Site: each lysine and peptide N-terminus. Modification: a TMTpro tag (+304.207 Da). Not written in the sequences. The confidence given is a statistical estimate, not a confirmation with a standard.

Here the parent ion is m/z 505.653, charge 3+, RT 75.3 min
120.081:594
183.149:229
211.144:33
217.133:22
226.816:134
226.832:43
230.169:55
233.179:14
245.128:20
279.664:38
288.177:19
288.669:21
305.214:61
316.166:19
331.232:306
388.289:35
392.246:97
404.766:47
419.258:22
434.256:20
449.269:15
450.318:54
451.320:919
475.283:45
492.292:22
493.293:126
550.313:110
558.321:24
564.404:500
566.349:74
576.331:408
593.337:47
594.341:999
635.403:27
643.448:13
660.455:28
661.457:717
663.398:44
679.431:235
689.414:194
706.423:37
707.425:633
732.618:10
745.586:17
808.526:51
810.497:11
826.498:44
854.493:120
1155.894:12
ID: STTIFPIK, probability 99%
Calculated mass: 1513.9365 Da
Explained intensity: 88%
Species: Bdellovibrio bacteriovorus
Neutral mass: 1513.937 Da
Stretches of unproven order: none
What each peak is:
451.320	y1 +K
564.404	y2 +I
661.457	y3 +P
331.232	y3^2
808.526	y4 +F
404.766	y4^2
392.246	b1 +S
493.293	b2 +T
594.341	b3 +T
707.425	b4 +I
854.493	b5 +F
643.448	y3-H2O
475.283	b2-H2O
576.331	b3-H2O
689.414	b4-H2O
566.349	a3
679.431	a4
826.498	a5
183.149	internal PI-CO
211.144	internal PI
217.133	internal FP-CO
245.128	internal FP
120.081	imm F
305.214	intact tag

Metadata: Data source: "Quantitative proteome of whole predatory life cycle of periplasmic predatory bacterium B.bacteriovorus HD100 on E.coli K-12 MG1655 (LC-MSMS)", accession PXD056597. Sample species: Bdellovibrio bacteriovorus HD100. Sample details: strain: HD100 and K-12 MG1655; material: cell pellet; genotype: wild type; medium: Ca/HEPES buffer. The digesting enzyme was trypsin. The spectra were recorded on Orbitrap Fusion Lumos.